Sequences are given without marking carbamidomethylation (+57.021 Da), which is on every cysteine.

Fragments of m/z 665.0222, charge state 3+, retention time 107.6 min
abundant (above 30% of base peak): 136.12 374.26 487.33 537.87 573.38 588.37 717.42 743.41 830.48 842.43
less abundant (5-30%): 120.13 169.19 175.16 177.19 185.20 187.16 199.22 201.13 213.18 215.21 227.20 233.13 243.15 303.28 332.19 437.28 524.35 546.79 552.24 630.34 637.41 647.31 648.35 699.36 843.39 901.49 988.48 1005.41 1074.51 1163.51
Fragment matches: y1+ +R 175.16, y2+ +Q 303.28, y3+ +A 374.26, y4+ +L 487.33, y5+ +T 588.37, y6+ +E 717.42, y7+ +L 830.48, y8+ +A 901.49, y9+ +S 988.48, b6+ 630.34, b7+ +I 743.41, b8+ +V 842.43, b9+ +Y 1005.41, b10++ +S 546.79, b11+ +A 1163.51, y6-H2O+ 699.36, b10-H2O++ 537.87, b11-H2O++ 573.38, imm Y 136.12, b8+ isotope 843.39
Suggested sequence: [+26.0157]-KSTAESIVYSALETLAQR
Confidence in the match: low
Not ruled out: none found
Neutral mass: 1992.045 Da

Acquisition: The sample is from Salmonella phage SPN3US. Sample conditions: material: cells; medium: M9CA medium with glucose. Proteins were subjected to digestion with trypsin. Spectrometer: Orbitrap Fusion Lumos. Fragment tolerance: 0.5 m/z.